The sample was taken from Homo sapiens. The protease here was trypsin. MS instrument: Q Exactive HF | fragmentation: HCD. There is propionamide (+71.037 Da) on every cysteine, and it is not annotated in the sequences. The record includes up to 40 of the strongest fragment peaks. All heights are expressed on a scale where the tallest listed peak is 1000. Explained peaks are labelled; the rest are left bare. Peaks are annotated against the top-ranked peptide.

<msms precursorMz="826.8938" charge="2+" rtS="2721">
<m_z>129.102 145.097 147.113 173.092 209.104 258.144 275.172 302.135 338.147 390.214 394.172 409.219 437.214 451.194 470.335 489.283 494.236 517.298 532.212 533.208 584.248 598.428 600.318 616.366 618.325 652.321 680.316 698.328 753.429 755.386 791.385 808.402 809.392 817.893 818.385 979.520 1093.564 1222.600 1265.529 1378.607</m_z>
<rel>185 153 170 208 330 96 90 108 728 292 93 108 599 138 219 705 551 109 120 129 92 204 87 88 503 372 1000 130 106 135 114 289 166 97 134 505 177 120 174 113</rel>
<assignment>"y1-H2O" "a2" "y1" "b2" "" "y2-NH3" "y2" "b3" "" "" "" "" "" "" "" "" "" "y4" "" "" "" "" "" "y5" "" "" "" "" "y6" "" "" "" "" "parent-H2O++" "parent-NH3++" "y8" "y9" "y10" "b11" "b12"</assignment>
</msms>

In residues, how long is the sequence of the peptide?
14 residues.

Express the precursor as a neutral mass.
1651.773 Da, the result of (m/z minus 1.00728) times 2.

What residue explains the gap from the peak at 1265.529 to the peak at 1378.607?
The peaks are 113.078 apart, matching leucine or isoleucine (L/I) with residue mass 113.084.

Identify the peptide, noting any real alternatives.
1. TAEEENPEHVEIQK: very high, 99%

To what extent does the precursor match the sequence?
Using the theoretical m/z of 826.8917, one obtains an error of +2.5 ppm.

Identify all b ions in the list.
b2, b3, b11 and b12.

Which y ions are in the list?
y1, y2, y4, y5, y6, y8, y9 and y10.